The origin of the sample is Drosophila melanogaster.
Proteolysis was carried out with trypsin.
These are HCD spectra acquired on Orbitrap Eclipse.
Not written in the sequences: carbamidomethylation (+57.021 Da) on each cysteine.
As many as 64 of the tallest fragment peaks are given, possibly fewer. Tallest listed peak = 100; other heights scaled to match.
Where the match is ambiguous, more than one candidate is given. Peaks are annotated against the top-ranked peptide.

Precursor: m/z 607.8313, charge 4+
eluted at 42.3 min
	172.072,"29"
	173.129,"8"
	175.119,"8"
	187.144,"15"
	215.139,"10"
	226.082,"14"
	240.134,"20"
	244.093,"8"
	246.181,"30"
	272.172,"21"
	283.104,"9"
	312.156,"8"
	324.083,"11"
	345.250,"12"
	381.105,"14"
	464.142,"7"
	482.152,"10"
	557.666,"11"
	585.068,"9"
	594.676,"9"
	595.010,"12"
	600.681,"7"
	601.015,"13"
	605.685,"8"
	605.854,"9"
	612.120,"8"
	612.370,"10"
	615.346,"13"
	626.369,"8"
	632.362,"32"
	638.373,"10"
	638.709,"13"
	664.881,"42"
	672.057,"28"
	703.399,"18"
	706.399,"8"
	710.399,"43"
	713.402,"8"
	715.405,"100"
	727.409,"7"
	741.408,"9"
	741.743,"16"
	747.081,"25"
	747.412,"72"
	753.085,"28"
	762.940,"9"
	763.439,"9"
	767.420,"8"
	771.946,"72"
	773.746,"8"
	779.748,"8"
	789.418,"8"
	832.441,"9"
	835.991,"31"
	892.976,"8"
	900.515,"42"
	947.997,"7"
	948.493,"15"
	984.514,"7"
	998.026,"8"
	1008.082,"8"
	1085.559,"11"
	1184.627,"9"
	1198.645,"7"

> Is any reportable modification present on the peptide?
No modification to report.

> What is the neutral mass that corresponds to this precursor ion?
2427.296 Da, from (m/z − 1.00728) × 4.

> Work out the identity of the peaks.
172.072 b2
173.129 y3(2+)
187.144 internal TI-CO
215.139 internal TI
244.093 internal QD
246.181 y2
283.104 b3-NH3
345.250 y3
557.666 y15(3+)
600.681 y16(3+)
601.015 y16(3+) iso1
615.346 y11(2+)
632.362 y6
638.373 y17(3+)
638.709 y17(3+) iso1
664.881 y12(2+)
672.057 y18(3+)
703.399 y7
706.399 y13-H2O(2+)
710.399 y19(3+)
715.405 y13(2+)
753.085 y20(3+)
762.940 y14-H2O(2+)
763.439 y14-NH3(2+)
771.946 y14(2+)
832.441 y8
835.991 y15(2+)
900.515 y16(2+)

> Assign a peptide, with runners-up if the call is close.
GNQDTIEKLTVRIQEAGTEVVK (very high, 99%)

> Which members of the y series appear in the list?
y2, y3, y6, y7, y8, y11, y12, y13, y14, y15, y16, y17, y18, y19 and y20.

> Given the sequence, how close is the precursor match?
We calculate m/z 607.8315, so the error is -0.3 ppm.